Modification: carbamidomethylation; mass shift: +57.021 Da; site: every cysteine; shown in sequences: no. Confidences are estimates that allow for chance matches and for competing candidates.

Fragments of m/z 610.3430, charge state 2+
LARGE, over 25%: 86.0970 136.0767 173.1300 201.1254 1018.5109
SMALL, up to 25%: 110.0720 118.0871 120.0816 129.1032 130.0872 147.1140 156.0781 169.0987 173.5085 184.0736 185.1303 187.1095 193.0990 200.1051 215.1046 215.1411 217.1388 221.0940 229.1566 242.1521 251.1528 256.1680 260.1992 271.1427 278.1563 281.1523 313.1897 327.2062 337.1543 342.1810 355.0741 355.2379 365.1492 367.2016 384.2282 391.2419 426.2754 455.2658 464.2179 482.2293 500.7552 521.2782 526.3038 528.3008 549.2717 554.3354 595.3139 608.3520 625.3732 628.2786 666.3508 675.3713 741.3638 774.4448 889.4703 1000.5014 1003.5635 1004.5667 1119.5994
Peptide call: AVGNIVNEIYK
Conf.: 0.90
Mods: none; Elemental formula: C55H90N14O17; Theoretical neutral mass: 1218.6608 Da; Precursor error: +8.7 ppm; Intensity explained: 20%; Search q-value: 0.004; Organism: Saccharomyces cerevisiae; Neutral mass: 1218.671 Da; Residues whose order the peaks leave open: A1-N4, N7-Y10
Fragment assignments:
y1	147.1140
y5	666.3508
b4	342.1810
b5	455.2658
b6	554.3354
y1-H2O	129.1032
y1-NH3	130.0872
immonium L/I	86.0970
immonium Y	136.0767

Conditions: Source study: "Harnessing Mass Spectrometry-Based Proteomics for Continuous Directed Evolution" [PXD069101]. Sampled organism(s): Saccharomyces cerevisiae. Yeast OrthoRep populations carrying the Arabidopsis methionine synthases AtMS1 or AtMS2 were continuously evolved under rising selenomethionine in methionine-free medium. Label-free untargeted proteomics compared evolved with unevolved (starter) populations of each enzyme to assess target enzyme abundance and host methionine metabolic adaptation. Sample details: method: nano C18 LC, Orbitrap Fusion DDA, label-free. Digestion was done with trypsin. Fragment ions were generated by HCD.